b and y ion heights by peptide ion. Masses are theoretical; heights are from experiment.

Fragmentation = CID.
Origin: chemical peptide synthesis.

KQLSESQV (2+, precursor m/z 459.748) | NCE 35
229.14 89 b4 2+
246.14 89 y2
257.16 71 b2
333.18 268 y3
337.18 89 b6 2+
370.24 571 b3
401.21 553 b7 2+
549.25 410 y5
586.32 678 b5
662.34 125 y6
673.35 250 b6
790.39 36 y7
801.41 999 b7

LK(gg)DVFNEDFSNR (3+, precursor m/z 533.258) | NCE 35
175.12 30 y1
188.60 10 y3 2+
236.13 10 b3 2+
262.13 130 y4 2+
289.16 100 y2
319.65 60 y5 2+
356.23 120 b2
359.20 110 b5 2+
376.19 639 y3
384.17 110 y6 2+
416.22 240 b6 2+
441.19 420 y7 2+
471.26 150 b3
480.74 879 b7 2+
514.73 999 y8 2+
523.26 979 y4
538.26 20 b8 2+
564.26 200 y9 2+
570.32 160 b4
611.79 350 b9 2+
621.77 80 y10 2+
638.29 719 y5
655.31 100 b10 2+
712.33 30 b11 2+
717.39 400 b5
742.84 120 y11 2+
767.33 160 y6
831.44 170 b6
881.37 30 y7
960.48 40 b7
1075.51 20 b8

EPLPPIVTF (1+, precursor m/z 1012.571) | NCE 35
340.19 10 b3
366.20 20 y3
437.24 330 b4
479.29 10 y4
534.29 20 b5
576.34 979 y5
647.38 250 b6
746.44 749 b7
786.48 999 y7
847.49 769 b8

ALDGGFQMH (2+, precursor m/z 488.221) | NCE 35
156.08 20 y1
185.13 260 b2
287.12 40 y2
300.16 150 b3
357.18 40 b4
396.16 110 y7 2+
414.20 30 b5
415.18 80 y3
452.70 90 y8 2+
561.27 50 b6
562.24 100 y4
619.27 110 y5
676.29 290 y6
689.33 30 b7
791.31 999 y7
820.37 20 b8

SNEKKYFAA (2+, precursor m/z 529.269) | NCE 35
161.09 48 y2
202.08 242 b2
308.16 48 y3
331.12 161 b3
364.21 16 y6 2+
375.69 97 b6 2+
428.73 129 y7 2+
449.23 274 b7 2+
459.22 97 b4
471.22 999 y4
484.75 644 b8 2+
485.75 338 y8 2+
587.31 161 b5
599.32 370 y5
727.41 596 y6
750.38 210 b6
856.46 322 y7
897.45 274 b7

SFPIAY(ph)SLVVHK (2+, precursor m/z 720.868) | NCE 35
235.11 20 b2
284.17 10 y2
332.16 10 b3
383.24 20 y3
482.31 40 y4
498.75 20 y8 2+
516.28 10 b5
555.29 20 y9 2+
595.39 60 y5
603.82 999 y10 2+
677.35 20 y11 2+
682.42 20 y6
925.45 50 y7
959.43 10 b8
996.49 110 y8
1109.58 20 y9
1157.56 10 b10
1206.63 40 y10
1294.62 10 b11

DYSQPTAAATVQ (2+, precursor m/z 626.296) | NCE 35
246.14 125 y2
279.10 125 b2
347.19 187 y3
366.13 62 b3
418.23 500 y4
489.27 562 y5
494.19 375 b4
560.30 687 y6
591.24 312 b5
692.29 187 b6
758.40 999 y8
763.33 749 b7
834.36 624 b8
905.40 437 b9
973.49 62 y10
1006.45 125 b10
1105.52 812 b11

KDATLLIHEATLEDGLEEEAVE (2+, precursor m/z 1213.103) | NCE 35
529.30 20 b5
642.38 50 b6
755.47 130 b7
775.91 10 b14 2+
804.42 20 b15 2+
860.96 50 b16 2+
875.40 40 y8
892.53 80 b8
925.48 70 b17 2+
948.96 20 y17 2+
990.43 140 y9
1021.57 130 b9
1054.52 260 b19 2+
1056.02 10 y19 2+
1090.04 440 b20 2+
1091.54 20 y20 2+
1092.60 150 b10
1119.47 50 y10
1139.58 999 b21 2+
1149.06 30 y21 2+
1193.65 80 b11
1232.55 10 y11
1306.74 200 b12
1333.60 20 y12
1404.64 20 y13
1435.78 170 b13
1533.68 30 y14
1550.81 300 b14
1607.83 30 b15
1670.74 150 y15
1720.91 90 b16
1783.82 40 y16
1849.95 50 b17
1896.91 20 y17
1979.00 10 b18

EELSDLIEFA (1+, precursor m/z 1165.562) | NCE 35
372.18 20 b3
574.24 20 b5
592.33 20 y5
687.32 180 b6
800.40 350 b7
907.48 30 y8
929.45 539 b8
1076.51 999 b9

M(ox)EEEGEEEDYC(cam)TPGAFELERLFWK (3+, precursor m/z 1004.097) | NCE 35
333.19 20 y2
375.23 10 y5 2+
406.13 100 b3
439.75 20 y6 2+
480.26 20 y3
496.29 30 y7 2+
535.17 80 b4
560.81 30 y8 2+
592.19 20 b5
593.34 30 y4
634.35 60 y9 2+
669.86 20 y10 2+
698.37 40 y11 2+
721.23 70 b6
746.90 589 y12 2+
749.45 40 y5
797.42 320 y13 2+
850.28 60 b7
877.44 270 y14 2+
878.49 110 y6
958.97 360 y15 2+
979.32 70 b8
991.57 80 y7
1016.49 180 y16 2+
1081.01 410 y17 2+
1094.35 70 b9
1120.61 30 y8
1145.53 579 y18 2+
1210.05 110 y19 2+
1238.56 999 y20 2+
1257.41 60 b10
1266.01 20 b21 2+
1267.68 20 y9
1303.08 609 y21 2+
1338.72 20 y10
1339.55 30 b22 2+
1367.60 450 y22 2+
1395.74 10 y11
1417.44 40 b11
1432.59 70 b23 2+
1492.79 40 y12
1518.49 20 b12
1593.84 10 y13
1743.60 10 b15

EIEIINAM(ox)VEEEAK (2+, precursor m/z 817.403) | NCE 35
243.13 30 b2
347.19 40 y3
372.18 140 b3
476.24 110 y4
485.26 260 b4
575.28 50 y10 2+
598.34 170 b5
605.28 130 y5
631.82 70 y11 2+
696.34 170 y12 2+
704.35 150 y6
712.39 80 b6
752.88 20 y13 2+
783.42 100 b7
851.38 270 y7
922.42 280 y8
930.46 50 b8
1029.53 50 b9
1036.46 999 y9
1149.55 699 y10
1158.57 100 b10
1262.63 170 y11
1287.61 30 b11
1391.67 70 y12
1416.66 40 b12
1487.69 80 b13